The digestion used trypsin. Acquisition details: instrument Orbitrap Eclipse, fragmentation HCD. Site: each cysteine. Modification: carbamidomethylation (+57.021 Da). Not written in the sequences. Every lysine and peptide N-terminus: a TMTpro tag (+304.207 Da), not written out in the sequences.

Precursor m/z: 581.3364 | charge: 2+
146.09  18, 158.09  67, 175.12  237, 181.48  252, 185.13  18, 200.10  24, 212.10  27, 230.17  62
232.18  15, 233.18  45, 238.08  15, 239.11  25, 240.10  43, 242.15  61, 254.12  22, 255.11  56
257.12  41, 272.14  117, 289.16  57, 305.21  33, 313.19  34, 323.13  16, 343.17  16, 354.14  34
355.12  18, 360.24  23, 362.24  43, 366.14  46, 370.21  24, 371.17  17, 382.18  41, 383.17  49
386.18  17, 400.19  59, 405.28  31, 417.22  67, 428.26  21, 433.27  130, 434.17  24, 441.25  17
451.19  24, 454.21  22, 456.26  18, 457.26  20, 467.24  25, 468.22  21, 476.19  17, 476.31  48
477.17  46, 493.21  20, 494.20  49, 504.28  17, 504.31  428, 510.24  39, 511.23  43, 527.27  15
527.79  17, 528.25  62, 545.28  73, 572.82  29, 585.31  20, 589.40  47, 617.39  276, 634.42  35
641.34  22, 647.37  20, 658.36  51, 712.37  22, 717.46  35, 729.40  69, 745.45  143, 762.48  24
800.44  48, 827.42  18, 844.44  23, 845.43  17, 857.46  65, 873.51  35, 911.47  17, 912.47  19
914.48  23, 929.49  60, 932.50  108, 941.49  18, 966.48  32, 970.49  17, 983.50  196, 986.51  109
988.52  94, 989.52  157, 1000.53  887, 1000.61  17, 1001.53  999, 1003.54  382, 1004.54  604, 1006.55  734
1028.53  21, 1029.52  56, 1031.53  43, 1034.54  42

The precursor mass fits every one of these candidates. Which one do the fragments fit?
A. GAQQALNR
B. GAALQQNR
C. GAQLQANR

GAALQQNR, choice B.

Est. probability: 99%
Marked peaks: {"y1": 175.12, "y2": 289.16, "y3": 417.22, "y4": 545.28, "y5": 658.36, "y6": 729.40, "y7": 800.44, "b1": 362.24, "b2": 433.27, "b3": 504.31, "b4": 617.39, "b5": 745.45, "b6": 873.51, "y1-NH3": 158.09, "y2-NH3": 272.14, "y3-NH3": 400.19, "y4-H2O": 527.27, "y4-NH3": 528.25, "y5-NH3": 641.34, "y6-NH3": 712.37, "a2": 405.28, "a3": 476.31, "a4": 589.40, "a5": 717.46, "p-NH3^2": 572.82, "internal ALQ": 313.19, "internal LQQ": 370.21, "internal QQN": 371.17, "internal ALQQ": 441.25, "whole tag": 305.21}